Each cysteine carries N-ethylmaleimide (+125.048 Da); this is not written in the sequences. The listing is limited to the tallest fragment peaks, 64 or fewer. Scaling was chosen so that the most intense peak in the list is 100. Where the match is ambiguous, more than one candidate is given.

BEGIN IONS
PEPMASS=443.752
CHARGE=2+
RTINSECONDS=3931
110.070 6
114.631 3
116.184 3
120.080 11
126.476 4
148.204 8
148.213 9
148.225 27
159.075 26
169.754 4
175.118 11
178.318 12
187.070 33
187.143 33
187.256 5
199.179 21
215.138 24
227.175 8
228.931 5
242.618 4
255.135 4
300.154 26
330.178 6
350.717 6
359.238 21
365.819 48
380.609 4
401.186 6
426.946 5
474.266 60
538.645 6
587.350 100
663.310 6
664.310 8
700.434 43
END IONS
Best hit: DALLDALR - near certain
PTMs: none
Elemental formula: C38H67N11O13
Theoretical neutral mass: 885.4920 Da
Bonds covered: 5 of 7
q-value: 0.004
Measured neutral mass: 885.489 Da
Order not fixed by the main ion series: D1-A2, A6-L7
Peak annotations: 159.075 is a2, 175.118 is y1, 187.070 is b2, 199.179 is int LL-CO, 227.175 is int LL, 300.154 is b3, 350.717 is y6²⁺, 359.238 is y3, 474.266 is y4, 587.350 is y5, 700.434 is y6

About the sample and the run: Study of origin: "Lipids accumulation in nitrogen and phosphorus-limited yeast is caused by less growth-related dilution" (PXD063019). Species in the dataset: Yarrowia lipolytica and Rhodotorula toruloides. Conditions of this sample: strain: IFO0880; material: cells; method: label-free data-dependent acquisition, Orbitrap Fusion Lumos. Peptides were produced with trypsin as the protease. Precursors were fragmented using HCD.